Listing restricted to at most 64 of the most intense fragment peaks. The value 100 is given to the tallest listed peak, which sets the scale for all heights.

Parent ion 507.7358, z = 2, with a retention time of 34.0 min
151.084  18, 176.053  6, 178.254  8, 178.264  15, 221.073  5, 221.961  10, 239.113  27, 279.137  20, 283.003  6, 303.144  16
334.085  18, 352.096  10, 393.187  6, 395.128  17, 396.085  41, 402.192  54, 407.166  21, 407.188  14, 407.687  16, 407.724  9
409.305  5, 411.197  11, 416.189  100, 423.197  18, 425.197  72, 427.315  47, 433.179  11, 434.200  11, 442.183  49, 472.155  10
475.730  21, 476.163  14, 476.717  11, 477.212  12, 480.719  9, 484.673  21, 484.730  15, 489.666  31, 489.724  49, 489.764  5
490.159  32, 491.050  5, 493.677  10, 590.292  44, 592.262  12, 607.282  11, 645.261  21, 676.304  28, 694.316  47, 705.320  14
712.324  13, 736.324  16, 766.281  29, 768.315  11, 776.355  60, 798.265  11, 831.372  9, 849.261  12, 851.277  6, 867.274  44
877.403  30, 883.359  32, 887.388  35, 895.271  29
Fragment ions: y2 +HF = 303.144, y4 +SS = 477.212, y5 +I = 590.292, y6 +D = 705.320, y7 +A = 776.355, y8 +T = 877.403, b2 +HT = 239.113, b7 = 712.324, b8 2+ +H = 425.197, b4-H2O = 407.166, b6-H2O = 607.282, b7-H2O = 694.316, b8-H2O = 831.372, b8-H2O 2+ = 416.189
Candidate: HTADISSHF
How sure: 99%
Other candidates: -
PTMs: none
Precursor mass error: +0.4 ppm
Cleavages seen: 7 of 8
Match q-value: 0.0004
Protein: Dual specificity protein phosphatase 5 (DUSP5, Q16690)
Organism: Homo sapiens

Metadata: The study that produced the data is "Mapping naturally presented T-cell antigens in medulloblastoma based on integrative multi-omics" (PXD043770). The biological source of the sample is Homo sapiens. Sample conditions: material: brain tumor tissue; clinical group: medulloblastoma; extract: HLA class I immunoprecipitation (W6/32). Enzyme field: none; sample not digested. Instrument: Orbitrap Fusion Lumos (fragmentation by CID).